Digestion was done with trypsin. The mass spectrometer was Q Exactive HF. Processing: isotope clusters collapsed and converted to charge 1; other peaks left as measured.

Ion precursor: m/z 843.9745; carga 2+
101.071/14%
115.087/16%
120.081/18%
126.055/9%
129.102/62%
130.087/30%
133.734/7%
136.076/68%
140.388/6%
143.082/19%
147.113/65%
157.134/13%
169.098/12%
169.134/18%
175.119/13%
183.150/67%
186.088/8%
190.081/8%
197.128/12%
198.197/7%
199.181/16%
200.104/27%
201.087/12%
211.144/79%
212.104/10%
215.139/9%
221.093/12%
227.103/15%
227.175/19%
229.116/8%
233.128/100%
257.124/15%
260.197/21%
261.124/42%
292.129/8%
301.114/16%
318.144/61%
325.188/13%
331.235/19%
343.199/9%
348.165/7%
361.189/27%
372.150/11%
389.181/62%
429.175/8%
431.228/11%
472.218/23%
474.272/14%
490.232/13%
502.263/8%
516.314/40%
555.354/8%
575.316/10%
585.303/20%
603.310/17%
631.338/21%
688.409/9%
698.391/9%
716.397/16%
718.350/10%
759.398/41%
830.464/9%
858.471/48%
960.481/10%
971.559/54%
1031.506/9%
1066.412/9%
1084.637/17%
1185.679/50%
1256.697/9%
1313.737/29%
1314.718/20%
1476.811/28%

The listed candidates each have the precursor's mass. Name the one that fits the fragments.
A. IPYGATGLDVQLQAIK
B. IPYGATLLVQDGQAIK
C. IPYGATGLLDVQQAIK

IPYGATLLVQDGQAIK, listed as B. Looking at matched b and y ions, we get 12 for A, 18 for B and 12 for C.

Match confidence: 99%
Peaks accounted for: 101.071 -> imm Q; 129.102 -> y1-H2O; 130.087 -> y1-NH3; 136.076 -> imm Y; 147.113 -> y1; 183.150 -> a2; 186.088 -> internal-GQ; 197.128 -> internal-TL-H2O; 199.181 -> internal-LL-CO; 200.104 -> internal-QA; 211.144 -> b2; 215.139 -> internal-TL; 221.093 -> internal-YG; 227.175 -> internal-LL; 233.128 -> internal-PY-CO; 257.124 -> internal-GQA; 260.197 -> y2; 261.124 -> internal-PY; 292.129 -> internal-YGA; 301.114 -> internal-QDG; 318.144 -> internal-PYG; 331.235 -> y3; 343.199 -> internal-GATL; 372.150 -> internal-DGQA; 389.181 -> internal-PYGA; 429.175 -> internal-QDGQ; 431.228 -> b4; 474.272 -> a5; 490.232 -> internal-PYGAT; 502.263 -> b5; 516.314 -> y5; 575.316 -> a6; 585.303 -> b6-H2O; 603.310 -> b6; 631.338 -> y6; 698.391 -> b7-H2O; 716.397 -> b7; 759.398 -> y7; 858.471 -> y8; 971.559 -> y9; 1084.637 -> y10; 1185.679 -> y11; 1256.697 -> y12; 1313.737 -> y13; 1476.811 -> y14